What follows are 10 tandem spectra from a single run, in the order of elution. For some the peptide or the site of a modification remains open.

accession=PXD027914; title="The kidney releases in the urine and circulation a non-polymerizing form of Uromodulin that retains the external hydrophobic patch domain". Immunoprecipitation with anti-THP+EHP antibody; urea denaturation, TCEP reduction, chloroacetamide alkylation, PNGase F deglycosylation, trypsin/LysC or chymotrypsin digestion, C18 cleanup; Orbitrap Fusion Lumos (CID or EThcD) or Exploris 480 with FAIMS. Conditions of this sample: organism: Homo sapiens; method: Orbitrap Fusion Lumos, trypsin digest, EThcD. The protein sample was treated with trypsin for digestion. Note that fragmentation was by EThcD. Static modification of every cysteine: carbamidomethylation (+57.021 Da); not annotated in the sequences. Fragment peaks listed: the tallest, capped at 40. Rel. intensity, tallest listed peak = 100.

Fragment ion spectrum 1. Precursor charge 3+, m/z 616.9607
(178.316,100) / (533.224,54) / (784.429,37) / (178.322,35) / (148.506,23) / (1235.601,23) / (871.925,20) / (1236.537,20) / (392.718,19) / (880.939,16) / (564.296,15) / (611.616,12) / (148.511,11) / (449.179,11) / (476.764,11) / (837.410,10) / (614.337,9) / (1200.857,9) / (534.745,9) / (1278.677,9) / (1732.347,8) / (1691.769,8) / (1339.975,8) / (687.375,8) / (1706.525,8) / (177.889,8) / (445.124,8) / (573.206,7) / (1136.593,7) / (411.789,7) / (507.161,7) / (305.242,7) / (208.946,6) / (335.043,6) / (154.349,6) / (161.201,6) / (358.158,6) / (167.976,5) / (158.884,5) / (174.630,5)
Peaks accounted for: 392.718: y7^2+ | 449.179: b8^2+ | 476.764: y9^2+ | 533.224: b10^2+ | 573.206: c4 | 614.337: z5 | 687.375: y6 | 784.429: y7 | 1236.537: c12 | 1278.677: z13+H | 1691.769: c16
Best candidate: CEEHAAAQPAPGEVQVR
Match confidence: 0.90
Chemical formula: C76H121N25O27S
Calculated monoisotopic mass: 1847.8584 Da
Precursor error: +1.0 ppm
Bond coverage: 6 of 16
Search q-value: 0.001

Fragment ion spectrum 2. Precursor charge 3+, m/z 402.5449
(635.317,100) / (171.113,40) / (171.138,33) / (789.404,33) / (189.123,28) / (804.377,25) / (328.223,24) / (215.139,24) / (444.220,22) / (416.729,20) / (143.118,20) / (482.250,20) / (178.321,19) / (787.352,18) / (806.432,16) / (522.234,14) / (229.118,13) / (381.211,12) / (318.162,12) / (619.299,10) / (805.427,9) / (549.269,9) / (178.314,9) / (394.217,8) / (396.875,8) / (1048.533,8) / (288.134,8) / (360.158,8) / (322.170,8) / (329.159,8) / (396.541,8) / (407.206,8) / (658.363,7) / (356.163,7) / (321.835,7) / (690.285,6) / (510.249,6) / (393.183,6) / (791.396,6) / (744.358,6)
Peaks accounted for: 215.139: a2 | 321.835: y8^3+ | 322.170: y8^3+ iso1 | 356.163: b3-H2O | 381.211: y6^2+ | 396.541: precursor-H2O^3+ | 396.875: precursor-H2O^3+ iso1 | 416.729: y7^2+ | 482.250: y8^2+ | 549.269: c5 | 658.363: z5 | 791.396: c7 | 1048.533: c9
Best candidate: ELMASEIKER
Match confidence: 0.99
Chemical formula: C50H88N14O18S
Calculated monoisotopic mass: 1204.6122 Da
Precursor error: +0.6 ppm
Bond coverage: 6 of 9
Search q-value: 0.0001

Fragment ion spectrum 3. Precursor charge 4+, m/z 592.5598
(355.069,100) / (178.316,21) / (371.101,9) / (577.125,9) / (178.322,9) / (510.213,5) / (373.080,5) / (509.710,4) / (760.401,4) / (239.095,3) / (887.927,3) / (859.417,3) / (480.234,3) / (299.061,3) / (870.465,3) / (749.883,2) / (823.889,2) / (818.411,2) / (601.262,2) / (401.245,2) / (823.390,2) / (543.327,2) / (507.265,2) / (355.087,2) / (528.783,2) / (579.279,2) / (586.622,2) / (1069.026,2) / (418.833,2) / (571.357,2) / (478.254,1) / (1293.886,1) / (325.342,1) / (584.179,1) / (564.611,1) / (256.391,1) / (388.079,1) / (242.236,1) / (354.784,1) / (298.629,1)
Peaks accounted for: 478.254: z9^2+ | 749.883: z15^2+ | 760.401: c22^3+ | 818.411: z16^2+ | 870.465: c8 | 1069.026: z21^2+
Best candidate: LTSTLAEHSSVVNGKAKSPPQES
Match confidence: 0.60

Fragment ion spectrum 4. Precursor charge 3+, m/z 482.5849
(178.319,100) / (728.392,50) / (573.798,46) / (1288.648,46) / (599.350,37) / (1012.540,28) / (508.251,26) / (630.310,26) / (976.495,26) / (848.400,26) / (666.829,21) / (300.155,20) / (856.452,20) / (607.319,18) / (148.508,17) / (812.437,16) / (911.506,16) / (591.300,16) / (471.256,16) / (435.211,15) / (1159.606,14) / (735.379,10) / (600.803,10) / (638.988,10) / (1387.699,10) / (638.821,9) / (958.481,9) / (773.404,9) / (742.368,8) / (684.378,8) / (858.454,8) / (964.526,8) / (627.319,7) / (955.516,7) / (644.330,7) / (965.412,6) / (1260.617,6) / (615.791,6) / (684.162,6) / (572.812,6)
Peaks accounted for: 300.155: b3 | 435.211: z3 | 471.256: c5 | 508.251: y4 | 573.798: y10^2+ | 591.300: z5 | 599.350: c6 | 607.319: y5 | 630.310: z11^2+ | 666.829: y12^2+ | 728.392: c7 | 735.379: y6 | 848.400: z7 | 856.452: c8 | 955.516: c9 | 976.495: z8 | 1012.540: c10 | 1159.606: c11 | 1260.617: z11+H | 1288.648: c12
Best candidate: IGEPGKEQVGFER
Match confidence: 0.99
Chemical formula: C63H100N18O21
Calculated monoisotopic mass: 1444.7310 Da
Precursor error: +1.3 ppm
Bond coverage: 11 of 12
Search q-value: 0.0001

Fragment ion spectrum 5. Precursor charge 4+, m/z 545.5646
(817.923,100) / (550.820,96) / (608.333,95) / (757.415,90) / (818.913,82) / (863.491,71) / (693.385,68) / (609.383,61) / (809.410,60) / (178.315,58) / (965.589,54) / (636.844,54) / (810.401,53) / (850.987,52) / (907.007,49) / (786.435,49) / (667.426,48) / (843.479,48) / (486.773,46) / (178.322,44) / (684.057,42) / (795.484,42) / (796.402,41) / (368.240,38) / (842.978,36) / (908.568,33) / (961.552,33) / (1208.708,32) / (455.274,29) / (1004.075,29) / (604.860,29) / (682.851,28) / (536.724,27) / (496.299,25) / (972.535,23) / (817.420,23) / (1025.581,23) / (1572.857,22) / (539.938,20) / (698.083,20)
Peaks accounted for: 368.240: c3 | 455.274: z4 | 486.773: c8^2+ | 496.299: c4 | 550.820: c9^2+ | 604.860: z11^2+ | 608.333: c10^2+ | 609.383: c5 | 636.844: c11^2+ | 667.426: z6 | 684.057: c18^3+ | 693.385: c12^2+ | 757.415: c13^2+ | 786.435: z14^2+ | 795.484: z7 | 842.978: z15^2+ | 843.479: z15^2+ iso1 | 850.987: y15^2+ | 863.491: c15^2+ | 907.007: z16^2+ | 908.568: z8 | 961.552: c17^2+ | 965.589: z9 | 972.535: c8 | 1025.581: c18^2+ | 1208.708: z11
Best candidate: RPPQIEPHKDGIQVIVPQK
Match confidence: 0.99
Chemical formula: C98H163N29O27
Calculated monoisotopic mass: 2178.2273 Da
Precursor error: +0.9 ppm
Bond coverage: 12 of 18
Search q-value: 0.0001

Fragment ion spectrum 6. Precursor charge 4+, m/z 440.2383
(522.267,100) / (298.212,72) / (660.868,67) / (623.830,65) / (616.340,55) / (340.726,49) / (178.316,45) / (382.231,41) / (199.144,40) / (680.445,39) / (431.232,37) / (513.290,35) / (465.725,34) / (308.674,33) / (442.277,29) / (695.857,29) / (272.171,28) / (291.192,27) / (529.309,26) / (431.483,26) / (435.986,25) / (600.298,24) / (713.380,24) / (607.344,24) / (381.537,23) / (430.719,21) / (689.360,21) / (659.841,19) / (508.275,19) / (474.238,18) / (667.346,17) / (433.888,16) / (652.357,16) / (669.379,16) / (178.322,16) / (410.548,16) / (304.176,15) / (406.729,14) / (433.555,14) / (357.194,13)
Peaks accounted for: 272.171: y2 | 382.231: c3 | 435.986: precursor-NH3^4+ | 465.725: b8^2+ | 474.238: c8^2+ | 522.267: b9^2+ | 652.357: b6 | 669.379: c6 | 689.360: z13^2+
Best candidate: RAHSVTDYLISSGVPR
Match confidence: 0.90
Chemical formula: C76H124N24O24
Calculated monoisotopic mass: 1756.9220 Da
Precursor error: +1.2 ppm
Bond coverage: 5 of 15
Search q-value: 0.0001

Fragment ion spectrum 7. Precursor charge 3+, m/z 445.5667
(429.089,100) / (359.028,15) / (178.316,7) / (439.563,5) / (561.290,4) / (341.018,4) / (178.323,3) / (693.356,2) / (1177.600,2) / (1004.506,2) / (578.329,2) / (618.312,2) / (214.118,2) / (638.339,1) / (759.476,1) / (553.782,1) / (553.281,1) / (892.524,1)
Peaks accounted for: 214.118: b2 | 439.563: precursor-H2O^3+ | 553.281: z9^2+ | 553.782: z9^2+ iso1 | 561.290: y9^2+ | 578.329: c5 | 618.312: y10^2+ | 693.356: c6 | 1004.506: z8 | 1177.600: c10
Best candidate: VNTFVDFLSHR
Match confidence: 0.90
Chemical formula: C61H91N17O17
Calculated monoisotopic mass: 1333.6779 Da
Precursor error: +0.3 ppm
Bond coverage: 6 of 10
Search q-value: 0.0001

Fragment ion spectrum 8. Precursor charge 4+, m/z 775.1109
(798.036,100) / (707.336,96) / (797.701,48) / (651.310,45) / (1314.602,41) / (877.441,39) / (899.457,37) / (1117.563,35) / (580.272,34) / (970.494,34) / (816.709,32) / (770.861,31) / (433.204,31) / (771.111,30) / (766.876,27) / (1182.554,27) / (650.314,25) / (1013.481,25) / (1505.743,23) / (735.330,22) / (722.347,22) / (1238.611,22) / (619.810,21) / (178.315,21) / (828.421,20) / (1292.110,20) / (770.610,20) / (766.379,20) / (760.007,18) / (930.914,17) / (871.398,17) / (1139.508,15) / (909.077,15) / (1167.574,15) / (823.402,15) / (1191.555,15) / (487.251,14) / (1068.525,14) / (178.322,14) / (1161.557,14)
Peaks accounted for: 487.251: y4 | 619.810: c12^2+ | 650.314: y5 | 707.336: y6 | 735.330: y13^2+ | 760.007: b21^3+ | 770.610: precursor-H2O^4+ | 770.861: precursor-H2O^4+ iso1 | 771.111: precursor-H2O^4+ iso2 | 797.701: b22^3+ | 798.036: b22^3+ iso1 | 816.709: b23^3+ | 823.402: c15^2+ | 871.398: b16-H2O^2+ | 877.441: y8 | 909.077: b25^3+ | 930.914: z16^2+ | 1013.481: b10 | 1139.508: b21^2+ | 1167.574: c11 | 1238.611: c12 | 1314.602: c24^2+
Best candidate: AVSVSDPDNKHAFPYMWGSMGIGYNPEK
Match confidence: 0.90
Chemical formula: C139H201N35O42S2
Calculated monoisotopic mass: 3096.4110 Da
Precursor error: +1.1 ppm
Bond coverage: 10 of 27
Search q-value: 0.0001

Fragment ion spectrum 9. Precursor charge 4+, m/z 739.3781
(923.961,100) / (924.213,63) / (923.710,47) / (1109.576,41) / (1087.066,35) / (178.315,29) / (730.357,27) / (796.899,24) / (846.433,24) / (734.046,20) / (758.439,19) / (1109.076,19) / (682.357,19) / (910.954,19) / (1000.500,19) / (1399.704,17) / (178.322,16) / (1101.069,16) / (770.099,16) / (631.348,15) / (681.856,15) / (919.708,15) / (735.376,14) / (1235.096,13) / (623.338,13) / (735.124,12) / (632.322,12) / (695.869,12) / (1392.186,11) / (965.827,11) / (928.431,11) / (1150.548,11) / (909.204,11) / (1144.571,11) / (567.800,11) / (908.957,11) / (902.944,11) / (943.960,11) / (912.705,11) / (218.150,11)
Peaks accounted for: 567.800: b10^2+ | 623.338: z11^2+ | 631.348: y11^2+ | 632.322: b11^2+ | 681.856: b12^2+ | 682.357: b12^2+ iso1 | 695.869: y12^2+ | 730.357: b13-H2O^2+ | 735.124: precursor-NH3^4+ | 735.376: precursor-NH3^4+ iso1 | 796.899: y14^2+ | 846.433: y15^2+ | 902.944: z16^2+ | 910.954: y16^2+ | 1235.096: c22^2+ | 1399.704: y25^2+
Best candidate: RFAGIDVFDIEVDSESPQAFIDTVKR
Match confidence: 0.90
Chemical formula: C132H204N34O43
Calculated monoisotopic mass: 2953.4822 Da
Precursor error: +0.4 ppm
Bond coverage: 7 of 25
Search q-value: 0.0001

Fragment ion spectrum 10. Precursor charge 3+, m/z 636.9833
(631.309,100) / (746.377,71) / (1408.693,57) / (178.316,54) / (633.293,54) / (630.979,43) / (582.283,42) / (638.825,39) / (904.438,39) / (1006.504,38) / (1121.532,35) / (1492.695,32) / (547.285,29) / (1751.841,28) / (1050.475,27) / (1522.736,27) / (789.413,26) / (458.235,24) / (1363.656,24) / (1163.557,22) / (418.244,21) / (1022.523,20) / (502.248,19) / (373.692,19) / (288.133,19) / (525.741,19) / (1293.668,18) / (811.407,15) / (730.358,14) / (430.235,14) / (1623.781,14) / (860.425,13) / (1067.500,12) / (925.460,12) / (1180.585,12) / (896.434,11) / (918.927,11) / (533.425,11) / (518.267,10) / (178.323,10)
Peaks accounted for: 288.133: b2 | 373.692: y6^2+ | 418.244: c3 | 430.235: y7^2+ | 502.248: z4 | 518.267: y4 | 547.285: c4 | 630.979: precursor-H2O^3+ | 631.309: precursor-NH3^3+ | 633.293: y5 | 730.358: z6 | 746.377: y6 | 789.413: c6 | 811.407: y13^2+ | 896.434: z14^2+ | 904.438: c7 | 1006.504: z8 | 1022.523: y8 | 1050.475: b8 | 1067.500: c8 | 1121.532: z9 | 1163.557: b9 | 1180.585: c9 | 1293.668: c10 | 1363.656: z11 | 1408.693: c11 | 1492.695: z12 | 1522.736: c12 | 1623.781: c13 | 1751.841: c14
Best candidate: TWLELEDYILDNTQR
Match confidence: 0.99
Chemical formula: C85H129N21O29
Calculated monoisotopic mass: 1907.9265 Da
Precursor error: +0.8 ppm
Bond coverage: 13 of 14
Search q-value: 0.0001